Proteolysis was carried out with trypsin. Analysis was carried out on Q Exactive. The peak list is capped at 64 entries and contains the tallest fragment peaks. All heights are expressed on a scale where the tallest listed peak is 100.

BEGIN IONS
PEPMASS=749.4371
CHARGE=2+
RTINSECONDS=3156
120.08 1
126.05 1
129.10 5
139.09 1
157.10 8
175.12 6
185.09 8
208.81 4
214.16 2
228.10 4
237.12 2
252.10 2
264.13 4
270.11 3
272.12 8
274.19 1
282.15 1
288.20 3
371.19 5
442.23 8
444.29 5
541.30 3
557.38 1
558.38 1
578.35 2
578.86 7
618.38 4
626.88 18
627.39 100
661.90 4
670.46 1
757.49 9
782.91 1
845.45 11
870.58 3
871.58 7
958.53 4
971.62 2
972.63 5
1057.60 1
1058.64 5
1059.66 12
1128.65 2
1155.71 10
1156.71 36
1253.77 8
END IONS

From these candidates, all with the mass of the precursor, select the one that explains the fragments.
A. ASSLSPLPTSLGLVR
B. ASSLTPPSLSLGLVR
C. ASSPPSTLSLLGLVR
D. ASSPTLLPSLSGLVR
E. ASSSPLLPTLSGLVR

The peptide is ASSPPSTLSLLGLVR (C).

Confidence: near certain, 99%
Marked peaks: 175.12 is y1 | 228.10 is b3-H2O | 264.13 is int SPP-H2O | 272.12 is int SSP | 274.19 is y2 | 282.15 is int SPP | 444.29 is y4 | 557.38 is y5 | 578.35 is y11^2+ | 626.88 is y12^2+ | 670.46 is y6 | 757.49 is y7 | 870.58 is y8 | 971.62 is y9 | 1058.64 is y10 | 1155.71 is y11